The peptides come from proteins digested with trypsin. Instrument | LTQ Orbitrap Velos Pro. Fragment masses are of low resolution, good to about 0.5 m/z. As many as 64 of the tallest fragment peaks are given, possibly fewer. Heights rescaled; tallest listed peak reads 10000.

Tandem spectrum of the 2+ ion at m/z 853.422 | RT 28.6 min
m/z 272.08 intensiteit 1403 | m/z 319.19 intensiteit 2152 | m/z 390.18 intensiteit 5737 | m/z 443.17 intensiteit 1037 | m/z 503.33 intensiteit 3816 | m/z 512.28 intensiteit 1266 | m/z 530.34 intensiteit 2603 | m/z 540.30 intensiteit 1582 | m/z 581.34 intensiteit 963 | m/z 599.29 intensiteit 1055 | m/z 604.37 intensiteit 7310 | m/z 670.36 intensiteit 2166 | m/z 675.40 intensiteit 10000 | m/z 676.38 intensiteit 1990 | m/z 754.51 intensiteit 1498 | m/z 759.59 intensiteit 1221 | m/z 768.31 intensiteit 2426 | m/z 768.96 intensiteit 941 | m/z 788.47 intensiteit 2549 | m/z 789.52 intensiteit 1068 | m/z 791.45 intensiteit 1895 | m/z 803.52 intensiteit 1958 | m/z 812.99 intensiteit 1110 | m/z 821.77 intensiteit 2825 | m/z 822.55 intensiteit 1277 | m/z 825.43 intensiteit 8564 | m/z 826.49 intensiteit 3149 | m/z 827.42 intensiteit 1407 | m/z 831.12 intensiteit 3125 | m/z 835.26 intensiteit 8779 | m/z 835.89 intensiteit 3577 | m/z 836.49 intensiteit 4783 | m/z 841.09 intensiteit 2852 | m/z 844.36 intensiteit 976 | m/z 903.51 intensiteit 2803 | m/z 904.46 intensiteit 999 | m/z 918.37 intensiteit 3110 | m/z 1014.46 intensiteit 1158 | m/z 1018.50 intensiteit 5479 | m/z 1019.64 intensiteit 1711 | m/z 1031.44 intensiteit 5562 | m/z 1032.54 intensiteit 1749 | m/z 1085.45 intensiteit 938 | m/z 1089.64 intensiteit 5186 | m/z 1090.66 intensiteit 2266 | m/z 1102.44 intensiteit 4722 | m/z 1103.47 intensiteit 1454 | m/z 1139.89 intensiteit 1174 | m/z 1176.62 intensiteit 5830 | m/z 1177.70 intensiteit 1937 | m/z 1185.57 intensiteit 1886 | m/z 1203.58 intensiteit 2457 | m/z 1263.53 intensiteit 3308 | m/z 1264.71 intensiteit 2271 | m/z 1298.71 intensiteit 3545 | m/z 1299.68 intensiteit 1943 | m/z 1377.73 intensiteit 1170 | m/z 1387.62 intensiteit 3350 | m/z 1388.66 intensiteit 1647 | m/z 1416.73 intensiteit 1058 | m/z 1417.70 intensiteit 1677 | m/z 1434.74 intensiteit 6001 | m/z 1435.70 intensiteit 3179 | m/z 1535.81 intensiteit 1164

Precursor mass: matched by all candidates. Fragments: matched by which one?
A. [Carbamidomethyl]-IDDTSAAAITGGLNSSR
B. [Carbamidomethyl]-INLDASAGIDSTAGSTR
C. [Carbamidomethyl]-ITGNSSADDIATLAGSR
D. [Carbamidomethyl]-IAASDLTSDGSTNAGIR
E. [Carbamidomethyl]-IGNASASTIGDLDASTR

(C)

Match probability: 85%
Ion assignments: b(2) 272.08, y(3) 319.19, y(4) 390.18, b(4) 443.17, y(5) 503.33, b(5)-H2O 512.28, b(5) 530.34, b(6)-H2O 599.29, y(6) 604.37, b(7)-H2O 670.36, y(7) 675.40, y(7) M+1 676.38, y(16)²⁺ 768.31, y(8) 788.47, y(8) M+1 789.52, b(8) 803.52, prec-H2O²⁺ 844.36, y(9) 903.51, y(9) M+1 904.46, b(9) 918.37, b(10)-NH3 1014.46, y(10) 1018.50, y(10) M+1 1019.64, b(10) 1031.44, b(10) M+1 1032.54, b(11)-NH3 1085.45, y(11) 1089.64, y(11) M+1 1090.66, b(11) 1102.44, b(11) M+1 1103.47, y(12) 1176.62, y(12) M+1 1177.70, b(12)-H2O 1185.57, b(12) 1203.58, y(13) 1263.53, y(13) M+1 1264.71, b(13)-H2O 1298.71, b(13)-H2O M+1 1299.68, y(14) 1377.73, b(14) 1387.62, b(14) M+1 1388.66, y(15)-H2O or a(15) 1416.73, y(15)-NH3 1417.70, y(15) 1434.74, y(15) M+1 1435.70, y(16) 1535.81